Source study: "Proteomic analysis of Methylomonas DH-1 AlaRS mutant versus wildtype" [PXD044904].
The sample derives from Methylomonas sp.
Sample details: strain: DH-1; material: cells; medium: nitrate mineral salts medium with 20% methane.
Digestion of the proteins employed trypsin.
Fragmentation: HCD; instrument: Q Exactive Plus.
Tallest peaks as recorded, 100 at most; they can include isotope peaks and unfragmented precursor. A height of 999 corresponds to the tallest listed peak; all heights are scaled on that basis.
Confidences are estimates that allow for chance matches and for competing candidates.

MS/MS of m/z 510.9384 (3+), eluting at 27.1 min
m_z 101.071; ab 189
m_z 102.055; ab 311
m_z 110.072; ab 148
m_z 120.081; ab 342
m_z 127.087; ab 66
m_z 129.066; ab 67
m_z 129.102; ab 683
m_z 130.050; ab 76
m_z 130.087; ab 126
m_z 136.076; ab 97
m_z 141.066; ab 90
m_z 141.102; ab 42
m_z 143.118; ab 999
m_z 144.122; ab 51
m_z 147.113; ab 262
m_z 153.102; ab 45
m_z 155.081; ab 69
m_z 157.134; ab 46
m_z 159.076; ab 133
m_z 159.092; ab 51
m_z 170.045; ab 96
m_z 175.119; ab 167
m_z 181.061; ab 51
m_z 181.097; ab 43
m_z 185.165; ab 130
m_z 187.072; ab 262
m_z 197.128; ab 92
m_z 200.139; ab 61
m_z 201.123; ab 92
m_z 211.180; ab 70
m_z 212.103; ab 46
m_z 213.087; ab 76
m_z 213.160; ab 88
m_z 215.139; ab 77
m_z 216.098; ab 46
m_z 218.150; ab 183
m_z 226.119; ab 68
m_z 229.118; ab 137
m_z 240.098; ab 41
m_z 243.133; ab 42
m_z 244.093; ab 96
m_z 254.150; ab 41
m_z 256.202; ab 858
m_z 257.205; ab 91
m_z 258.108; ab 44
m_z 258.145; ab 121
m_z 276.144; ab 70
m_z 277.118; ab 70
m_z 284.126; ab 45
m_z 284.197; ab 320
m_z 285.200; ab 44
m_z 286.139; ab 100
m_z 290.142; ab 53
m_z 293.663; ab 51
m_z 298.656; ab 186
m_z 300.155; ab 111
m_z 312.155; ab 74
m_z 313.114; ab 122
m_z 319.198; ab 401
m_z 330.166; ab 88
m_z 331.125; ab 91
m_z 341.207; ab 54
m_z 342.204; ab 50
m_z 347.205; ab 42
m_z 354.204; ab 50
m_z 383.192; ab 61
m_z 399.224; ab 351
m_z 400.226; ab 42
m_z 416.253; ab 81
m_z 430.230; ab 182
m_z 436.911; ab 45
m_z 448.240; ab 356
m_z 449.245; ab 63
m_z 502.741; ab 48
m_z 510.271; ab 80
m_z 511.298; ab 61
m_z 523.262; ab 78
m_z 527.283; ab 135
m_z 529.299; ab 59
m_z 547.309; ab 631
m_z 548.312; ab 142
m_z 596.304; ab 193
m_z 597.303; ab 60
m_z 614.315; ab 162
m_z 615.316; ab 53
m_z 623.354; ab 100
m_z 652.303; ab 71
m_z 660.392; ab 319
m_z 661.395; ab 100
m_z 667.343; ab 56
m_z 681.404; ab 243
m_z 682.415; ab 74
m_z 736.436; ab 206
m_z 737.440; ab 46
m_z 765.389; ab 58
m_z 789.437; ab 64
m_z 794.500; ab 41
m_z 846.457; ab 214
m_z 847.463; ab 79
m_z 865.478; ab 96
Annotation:
147.113	y1+ +K
218.150	y2+ +A
319.198	y3+ +T
448.240	y4+ +E
547.309	y5+ +V
660.392	y6+ +I
789.437	y7+ +E
846.457	y8+ +G
284.197	b2+ +(+57.02)-LI
399.224	b3+ +D
527.283	b4+ +Q
614.315	b5+ +S
129.102	y1-H2O+
130.087	y1-NH3+
200.139	y2-H2O+
201.123	y2-NH3+
430.230	y4-H2O+
529.299	y5-H2O+
596.304	b5-H2O+
667.343	b6-H2O+
143.118	a1+
256.202	a2+
129.066	int AG
141.066	int SA-H2O
159.076	int SA
185.165	int IV-CO
187.072	int GE
213.160	int IV
215.139	int EI-CO
216.098	int QS
229.118	int ID
240.098	int AGE-H2O
243.133	int EI
244.093	int DQ
258.108	int AGE
300.155	int GEI
312.155	int VET-H2O
313.114	int DQS-H2O
330.166	int VET
331.125	int DQS
342.204	int EIV
101.071	Imm-Q
102.055	Imm-E
144.122	a1+ iso1
257.205	a2+ iso1
285.200	b2+ iso1
400.226	b3+ iso1
449.245	y4+ iso1
548.312	y5+ iso1
597.303	b5-H2O+ iso1
615.316	b5+ iso1
661.395	y6+ iso1
847.463	y8+ iso1
First choice: (+57.02)-LIDQSAGEIVETAK
Estimated probability: 75%
Also possible: other (prob. 25%)
Observed mass: 1529.793 Da